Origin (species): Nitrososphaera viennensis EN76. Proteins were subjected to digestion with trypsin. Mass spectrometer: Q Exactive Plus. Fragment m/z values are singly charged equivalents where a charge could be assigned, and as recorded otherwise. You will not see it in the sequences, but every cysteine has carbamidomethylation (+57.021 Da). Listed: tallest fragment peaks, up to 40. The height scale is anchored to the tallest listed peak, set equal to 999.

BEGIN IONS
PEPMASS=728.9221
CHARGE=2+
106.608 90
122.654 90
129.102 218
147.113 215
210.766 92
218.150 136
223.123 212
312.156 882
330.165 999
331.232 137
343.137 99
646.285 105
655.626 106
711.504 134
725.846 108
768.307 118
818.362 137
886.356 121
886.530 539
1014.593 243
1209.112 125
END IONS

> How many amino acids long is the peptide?
It contains 13 residues.

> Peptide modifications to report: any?
Yes, modified as follows: acetylation on the N-terminus.

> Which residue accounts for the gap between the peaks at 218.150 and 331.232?
Difference 113.082, in line with leucine or isoleucine (L/I) (residue mass 113.084).

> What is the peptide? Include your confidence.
{"[Acetyl]-SSLLQDAIQKLAK": "99%"}

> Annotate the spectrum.
147.113 -> y1; 218.150 -> y2; 331.232 -> y3; 886.530 -> y8; 1014.593 -> y9; 330.165 -> b3; 129.102 -> y1-H2O; 312.156 -> b3-H2O

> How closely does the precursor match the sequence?
Error 0.0 ppm vs. calculated m/z 728.9221.

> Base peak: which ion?
What appears at m/z 330.165 is b3, namely the first 3 residues (SSL), charge 1+.